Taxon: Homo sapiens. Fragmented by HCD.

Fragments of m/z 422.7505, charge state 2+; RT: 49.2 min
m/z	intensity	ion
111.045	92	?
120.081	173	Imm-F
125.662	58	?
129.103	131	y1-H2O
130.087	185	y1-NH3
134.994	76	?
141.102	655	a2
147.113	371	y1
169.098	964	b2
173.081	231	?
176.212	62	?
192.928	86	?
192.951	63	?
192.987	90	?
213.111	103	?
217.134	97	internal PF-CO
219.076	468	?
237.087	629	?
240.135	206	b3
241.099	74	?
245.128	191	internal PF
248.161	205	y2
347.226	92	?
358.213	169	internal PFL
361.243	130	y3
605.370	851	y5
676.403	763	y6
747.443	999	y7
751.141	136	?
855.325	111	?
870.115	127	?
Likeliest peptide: PAAPFLTK (firm)
Mods: none | Elemental formula: C41H65N9O10 | Precursor mass error: +1.2 ppm | Matched intensity: 71% | Backbone bonds with an ion: 6 of 7 | Protein: Ataxin-1 (ATXN1, P54253) | Protein's organism: Homo sapiens